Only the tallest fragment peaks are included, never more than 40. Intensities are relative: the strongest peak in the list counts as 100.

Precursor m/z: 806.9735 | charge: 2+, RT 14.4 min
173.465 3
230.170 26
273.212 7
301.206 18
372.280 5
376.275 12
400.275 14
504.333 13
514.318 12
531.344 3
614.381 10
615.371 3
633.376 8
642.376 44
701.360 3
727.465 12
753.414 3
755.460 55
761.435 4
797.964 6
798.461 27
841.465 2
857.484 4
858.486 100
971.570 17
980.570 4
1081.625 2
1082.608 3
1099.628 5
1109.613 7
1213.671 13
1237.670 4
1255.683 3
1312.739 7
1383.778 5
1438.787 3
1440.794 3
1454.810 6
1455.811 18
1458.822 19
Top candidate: [+229.1629]-AVNQLPQEQK[+229.1629]
Posterior probability: 99%
Runners-up: none in contention
PTMs: a TMT 6/10/11-plex tag on the N-terminus and a TMT 6/10/11-plex tag on K10 | Elemental formula: C65[13C]8H123N17[15N]2O21 | Backbone bonds with an ion: 9 of 9 | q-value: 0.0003 | Species: Chaetomium thermophilum
What each peak is: 376.275: y1+; 504.333: y2+; 633.376: y3+; 761.435: y4+; 858.486: y5+; 971.570: y6+; 1099.628: y7+; 1213.671: y8+; 1312.739: y9+; 301.206: b1+; 400.275: b2+; 514.318: b3+; 642.376: b4+; 755.460: b5+; 980.570: b7+; 1109.613: b8+; 1237.670: b9+; 615.371: y3-H2O+; 841.465: y5-NH3+; 1081.625: y7-H2O+; 1082.608: y7-NH3+; 273.212: a1+; 372.280: a2+; 614.381: a4+; 727.465: a5+; 797.964: prec-H2O++; 798.461: prec-NH3++; 230.170: cleaved tag

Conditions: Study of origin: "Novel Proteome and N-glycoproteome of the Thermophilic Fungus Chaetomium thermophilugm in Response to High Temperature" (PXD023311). Sample source (organism): Thermochaetoides thermophila. The sample: strain: CGMCC 3.17990; material: mycelium; medium: CCM medium; time: 3 days growth; temperature: 30, 50 and 55 °C mixed in one TMT set; fraction: 18. Peptides were produced with trypsin as the protease. Measured on Q Exactive Plus (HCD).